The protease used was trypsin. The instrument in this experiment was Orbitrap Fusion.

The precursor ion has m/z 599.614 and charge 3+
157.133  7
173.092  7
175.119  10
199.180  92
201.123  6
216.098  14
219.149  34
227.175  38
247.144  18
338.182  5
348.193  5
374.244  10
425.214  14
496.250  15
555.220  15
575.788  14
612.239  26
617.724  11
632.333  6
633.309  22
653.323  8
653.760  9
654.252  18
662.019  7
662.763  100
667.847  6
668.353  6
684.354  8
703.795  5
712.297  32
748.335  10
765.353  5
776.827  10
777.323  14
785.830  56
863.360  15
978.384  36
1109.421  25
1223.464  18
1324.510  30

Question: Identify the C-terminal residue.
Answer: R (arginine).

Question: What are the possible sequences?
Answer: LIFVTNMDDDHASYR (confidence 99%)

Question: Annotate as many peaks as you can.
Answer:
| m/z | ion |
|---|---|
| 175.119 | y1+ |
| 338.182 | y2+ |
| 425.214 | y3+ |
| 496.250 | y4+ |
| 633.309 | y5+ |
| 748.335 | y6+ |
| 863.360 | y7+ |
| 978.384 | y8+ |
| 1109.421 | y9+ |
| 555.220 | y9++ |
| 1223.464 | y10+ |
| 612.239 | y10++ |
| 1324.510 | y11+ |
| 662.763 | y11++ |
| 712.297 | y12++ |
| 785.830 | y13++ |
| 227.175 | b2+ |
| 374.244 | b3+ |
| 653.760 | y11-H2O++ |
| 654.252 | y11-NH3++ |
| 776.827 | y13-H2O++ |
| 777.323 | y13-NH3++ |
| 199.180 | a2+ |
| 201.123 | int. VT |
| 216.098 | int. TN |
| 219.149 | int. FV-CO |
| 247.144 | int. FV |
| 348.193 | int. FVT |

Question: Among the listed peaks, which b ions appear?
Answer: b2 and b3.

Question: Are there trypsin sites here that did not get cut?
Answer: Missed sites: 0.